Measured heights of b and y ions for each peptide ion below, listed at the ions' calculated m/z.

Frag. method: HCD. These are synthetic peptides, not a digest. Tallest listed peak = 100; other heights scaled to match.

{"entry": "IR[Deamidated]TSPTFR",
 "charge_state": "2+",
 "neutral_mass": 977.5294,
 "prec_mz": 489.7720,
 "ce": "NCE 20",
 "mz": [175.119, 271.176, 354.687, 372.224, 433.230, 459.256, 520.288, 607.320, 708.367, 865.453],
 "y": [1, 38, 2, 8, 12, 6, 14, 16, 100, 3],
 "label": ["y1", "b2", "y6^2", "b3", "y7^2", "b4", "y4", "y5", "y6", "y7"]}

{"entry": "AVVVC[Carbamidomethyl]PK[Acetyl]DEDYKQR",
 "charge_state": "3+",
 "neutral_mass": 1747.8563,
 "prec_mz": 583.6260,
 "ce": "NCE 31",
 "mz": [171.113, 175.119, 270.181, 297.672, 303.178, 369.250, 419.706, 431.272, 562.273, 594.336, 610.799, 690.814, 709.363, 740.348, 789.883, 838.405, 839.417, 953.432, 1123.538, 1220.591, 1380.621],
 "y": [26, 3, 15, 4, 3, 2, 1, 3, 8, 9, 100, 79, 4, 16, 14, 6, 2, 16, 5, 33, 3],
 "label": ["b2", "y1", "b3", "y4^2", "y2", "b4", "y6^2", "y3", "y8^2", "y4", "y9^2", "y10^2", "y5", "y11^2", "y12^2", "y6", "y13^2", "y7", "y8", "y9", "y10"]}

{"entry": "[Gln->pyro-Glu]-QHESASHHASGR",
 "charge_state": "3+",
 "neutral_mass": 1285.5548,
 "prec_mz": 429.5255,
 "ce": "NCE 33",
 "mz": [175.119, 232.140, 249.098, 264.138, 319.172, 332.667, 376.183, 378.141, 390.210, 411.702, 455.218, 465.173, 519.739, 527.268, 536.210, 623.242, 664.327, 751.359],
 "y": [12, 5, 88, 86, 25, 17, 17, 31, 100, 13, 51, 12, 34, 66, 14, 12, 10, 7],
 "label": ["y1", "y2", "b2", "y5^2", "y3", "y6^2", "y7^2", "b3", "y4", "y8^2", "y9^2", "b4", "y10^2", "y5", "b5", "b6", "y6", "y7"]}

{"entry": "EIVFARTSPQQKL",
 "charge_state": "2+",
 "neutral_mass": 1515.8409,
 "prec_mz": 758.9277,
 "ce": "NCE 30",
 "mz": [132.102, 243.134, 260.197, 342.202, 388.255, 588.330, 613.367, 629.333, 637.864, 693.380, 694.406, 700.399, 716.409, 801.446, 817.457, 904.489, 957.548, 1028.585, 1129.600, 1175.653, 1257.659, 1274.722],
 "y": [39, 100, 63, 24, 15, 11, 30, 7, 19, 19, 10, 7, 7, 7, 8, 63, 11, 17, 64, 32, 57, 26],
 "label": ["y1", "b2", "y2", "b3", "y3", "y10^2", "y5", "b11^2", "y11^2", "b12^2", "y12^2", "y6", "b6", "y7", "b7", "b8", "y8", "y9", "b10", "y10", "b11", "y11"]}

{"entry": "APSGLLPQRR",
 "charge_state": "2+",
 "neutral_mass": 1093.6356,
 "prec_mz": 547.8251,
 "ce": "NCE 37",
 "mz": [169.097, 175.119, 256.129, 313.151, 331.220, 335.211, 391.753, 420.264, 426.235, 459.279, 463.780, 512.307, 539.319, 556.331, 669.415, 782.500, 839.521, 920.531, 926.553],
 "y": [22, 50, 6, 10, 3, 7, 3, 11, 15, 2, 12, 83, 100, 33, 9, 3, 6, 8, 14],
 "label": ["b2", "y1", "b3", "b4", "y2", "y5^2", "y6^2", "y7^2", "b5", "y3", "y8^2", "y9^2", "b6", "y4", "y5", "y6", "y7", "b9", "y8"]}

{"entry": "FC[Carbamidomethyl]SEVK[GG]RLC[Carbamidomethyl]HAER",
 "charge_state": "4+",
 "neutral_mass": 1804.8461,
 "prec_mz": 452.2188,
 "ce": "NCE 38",
 "mz": [175.119, 256.632, 304.162, 308.106, 375.199, 471.240, 511.248, 512.258, 592.309, 641.844, 672.288, 706.365, 749.881, 785.372],
 "y": [83, 16, 21, 11, 60, 43, 4, 50, 69, 100, 31, 65, 58, 20],
 "label": ["y1", "y4^2", "y2", "b2", "y3", "y7^2", "b7^2", "y4", "y8^2", "y9^2", "y5", "y10^2", "y11^2", "y6"]}

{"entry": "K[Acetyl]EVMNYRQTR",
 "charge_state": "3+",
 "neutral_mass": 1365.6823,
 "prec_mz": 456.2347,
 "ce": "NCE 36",
 "mz": [175.119, 276.167, 300.155, 362.198, 399.224, 404.225, 419.220, 484.740, 534.274, 598.796],
 "y": [31, 7, 14, 5, 5, 13, 9, 38, 100, 85],
 "label": ["y1", "y2", "b2", "y5^2", "b3", "y3", "y6^2", "y7^2", "y8^2", "y9^2"]}